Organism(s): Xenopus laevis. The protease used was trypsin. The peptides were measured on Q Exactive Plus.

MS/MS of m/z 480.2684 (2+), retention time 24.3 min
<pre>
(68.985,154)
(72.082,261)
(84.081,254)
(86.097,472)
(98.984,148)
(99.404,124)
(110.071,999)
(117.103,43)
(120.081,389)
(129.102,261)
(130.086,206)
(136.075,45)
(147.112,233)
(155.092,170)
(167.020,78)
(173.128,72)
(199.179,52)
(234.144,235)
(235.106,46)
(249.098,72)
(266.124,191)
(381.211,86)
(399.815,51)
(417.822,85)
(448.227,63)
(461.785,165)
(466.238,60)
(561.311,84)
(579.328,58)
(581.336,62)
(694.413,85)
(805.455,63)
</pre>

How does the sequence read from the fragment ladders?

Precursor (2+) at m/z 480.2684: neutral mass 958.522 Da.

y series, C-terminal end first, starting from the mass of water plus a proton (19.018):
y1 147.112: +128.094 = K
y2 234.144: +87.032 = S
y3 381.211: +147.067 = F
y5 581.336: +200.125 = a gap, perhaps L/I + S, or T + V
y6 694.413: +113.077 = L/I
Difference between MH+ and the last y ion: 265.12 = a gap, perhaps H + Q

b-ion ladder, read starting at the N-terminus, from a single proton (1.007):
b2 266.124: +265.117 = a gap, perhaps H + Q
b4 466.238: +200.114 = a gap, perhaps L/I + S, or T + V
b5 579.328: +113.090 = L/I
Last b -> MH+ - H2O (whole peptide): 362.19 = a gap of unknown composition

Given the precursor mass, the b ion at 466.238 and the y ion at 581.336 break bonds that are 87.04 apart: S

These singly charged ions give only part of the sequence: [265.117 Da]LSLFSK. L = Leu or Ile.

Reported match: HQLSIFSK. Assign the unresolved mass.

The gap of 265.117 is HQ, calculated 265.117.
Its calculated mass is 958.524 Da, and the precursor gives 958.522.

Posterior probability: 0.99
Fragment annotation: 84.081: immonium K-NH3, 86.097: immonium L/I, 110.071: immonium H, 120.081: immonium F, 129.102: y1-H2O, 130.086: y1-NH3, 147.112: y1, 234.144: y2, 235.106: int. FS, 249.098: b2-NH3, 266.124: b2, 381.211: y3, 448.227: b4-H2O, 466.238: b4, 561.311: b5-H2O, 579.328: b5, 581.336: y5, 694.413: y6, 805.455: y7-NH3